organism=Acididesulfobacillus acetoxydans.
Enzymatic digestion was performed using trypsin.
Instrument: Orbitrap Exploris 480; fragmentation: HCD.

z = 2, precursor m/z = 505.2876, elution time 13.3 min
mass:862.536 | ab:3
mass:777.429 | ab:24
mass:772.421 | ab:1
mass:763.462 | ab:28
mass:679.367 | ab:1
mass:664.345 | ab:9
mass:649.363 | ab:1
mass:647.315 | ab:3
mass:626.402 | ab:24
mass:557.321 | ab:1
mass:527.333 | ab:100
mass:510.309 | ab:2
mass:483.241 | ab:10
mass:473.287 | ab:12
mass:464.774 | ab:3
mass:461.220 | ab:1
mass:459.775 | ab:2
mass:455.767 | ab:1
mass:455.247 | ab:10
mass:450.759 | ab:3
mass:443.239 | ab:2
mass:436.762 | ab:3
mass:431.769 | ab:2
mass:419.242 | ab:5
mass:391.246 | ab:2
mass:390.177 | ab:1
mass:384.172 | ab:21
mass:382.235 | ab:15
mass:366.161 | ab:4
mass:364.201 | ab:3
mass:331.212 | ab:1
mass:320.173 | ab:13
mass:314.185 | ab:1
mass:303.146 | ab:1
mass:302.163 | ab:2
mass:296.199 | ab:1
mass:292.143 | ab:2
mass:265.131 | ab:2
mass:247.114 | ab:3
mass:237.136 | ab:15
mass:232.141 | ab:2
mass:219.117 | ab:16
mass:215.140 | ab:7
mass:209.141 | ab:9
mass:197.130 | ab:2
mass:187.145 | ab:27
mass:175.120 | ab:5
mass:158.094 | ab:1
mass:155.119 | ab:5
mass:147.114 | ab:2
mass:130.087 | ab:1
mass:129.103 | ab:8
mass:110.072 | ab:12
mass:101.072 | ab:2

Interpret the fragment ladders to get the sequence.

The 2+ precursor ion, m/z 505.2876, has neutral mass 1008.561 Da.

y-ion ladder, read starting at the C-terminus, from H2O plus a proton (19.018):
y1 175.120: +156.102 = R
y2 232.141: +57.021 = G
y3 331.212: +99.071 = V
y5 527.333: +196.121 = tentatively P + V, order unknown
y6 626.402: +99.069 = V
y7 763.462: +137.060 = H
y8 862.536: +99.074 = V
Intact peptide (MH+) less the final y ion: 147.03 = M(+15.99)

b series from the N-terminal end, starting value H+ (1.007):
b2 247.114: +246.107 = tentatively M(+15.99) + V, order unknown
b3 384.172: +137.058 = H
b4 483.241: +99.069 = V
b6 679.367: +196.126 = tentatively P + V, order unknown
From the end of the b ladder to the whole peptide (MH+, less water): 312.19 = tentatively R + R

The steps fix M(ox)VHV[196.126]VGR, where a mass stands for residues that they leave open.

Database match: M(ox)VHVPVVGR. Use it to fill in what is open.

PV weighs 196.121, for the gap of 196.126.
Its calculated mass is 1008.554 Da, and the precursor gives 1008.561.

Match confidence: confident
Ions assigned:
immonium H	110.072
y_1-17	158.094
y_1	175.120
VP internal	197.130
VH-28 internal	209.141
a_2	219.117
y_2	232.141
VH internal	237.136
b_2	247.114
VPV internal	296.199
y_3-17	314.185
b_3-64	320.173
y_3	331.212
b_3-18	366.161
y_7^2+	382.235
b_3	384.172
b_4-64	419.242
y_8^2+	431.769
a_4	455.247
prec-64^2+	473.287
b_4	483.241
y_5-17	510.309
y_5	527.333
y_6	626.402
b_6	679.367
y_7	763.462
y_8	862.536